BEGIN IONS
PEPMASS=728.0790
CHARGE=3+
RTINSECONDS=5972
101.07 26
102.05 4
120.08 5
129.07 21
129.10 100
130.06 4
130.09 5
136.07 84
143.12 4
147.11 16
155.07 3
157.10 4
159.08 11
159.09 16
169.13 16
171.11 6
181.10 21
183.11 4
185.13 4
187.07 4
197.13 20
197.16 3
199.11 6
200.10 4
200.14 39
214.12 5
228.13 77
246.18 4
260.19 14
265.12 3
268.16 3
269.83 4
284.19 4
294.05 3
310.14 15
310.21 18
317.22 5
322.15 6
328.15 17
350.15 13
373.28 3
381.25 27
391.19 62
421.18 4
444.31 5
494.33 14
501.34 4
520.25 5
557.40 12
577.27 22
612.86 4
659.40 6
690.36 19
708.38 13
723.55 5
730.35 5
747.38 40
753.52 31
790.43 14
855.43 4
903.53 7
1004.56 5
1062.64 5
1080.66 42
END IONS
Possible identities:
- (cam)-VAYWLGVGAQPTEPVLAILK [90%]
PTMs: carbamidomethylation on the N-terminus
Theoretical neutral mass: 2181.2198 Da
Error: -2.1 ppm
Matched intensity: 88%
Cleavages seen: 13 of 19
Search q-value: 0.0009
Source protein: Small ribosomal subunit protein bS16 (rpsP, O69879)
Residues: 56-75
Protein's organism: Streptomyces coelicolor
Neutral mass: 2181.215 Da
Fragment matches: [(101.07, "imm Q"), (102.05, "imm E"), (129.07, "int GA"), (129.10, "a_1"), (130.09, "y_1-NH3"), (136.07, "imm Y"), (143.12, "int LG-CO"), (147.11, "y_1"), (157.10, "b_1"), (159.09, "imm W"), (169.13, "int PV-CO"), (171.11, "int LG"), (181.10, "int PT-H2O"), (185.13, "int LA"), (197.13, "int PV"), (199.11, "int PT"), (200.10, "int AQ"), (200.14, "a_2"), (214.12, "int GVG"), (228.13, "b_2"), (260.19, "y_2"), (284.19, "int VLA"), (310.14, "int PTE-H2O"), (310.21, "int PVL"), (322.15, "int YW-CO"), (328.15, "int PTE"), (350.15, "int YW"), (373.28, "y_3"), (381.25, "int PVLA"), (391.19, "b_3"), (421.18, "int AYW"), (444.31, "y_4"), (494.33, "int PVLAI"), (520.25, "int YWLG"), (557.40, "y_5"), (577.27, "b_4"), (690.36, "b_5"), (747.38, "b_6"), (753.52, "y_7"), (1004.56, "y_19-H2O^2+"), (1062.64, "y_10-H2O"), (1080.66, "y_10")]

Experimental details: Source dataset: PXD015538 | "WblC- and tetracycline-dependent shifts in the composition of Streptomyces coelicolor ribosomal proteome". The specimen is from Streptomyces coelicolor A3(2). YEME cultures treated with 0.25 µg/ml tetracycline for 2 h; 70S ribosomes purified by sucrose gradient, urea denatured, reduced, alkylated, trypsin digested, C18 cleaned; nanoLC C18 100 min gradient, Q Exactive HCD, label-free quantification in MaxQuant. Experimental condition: strain: A3(2); material: 70S ribosome fraction; genotype: wild type; treatment: untreated. Protein digestion was performed with trypsin. MS/MS on Q Exactive, fragmentation by HCD.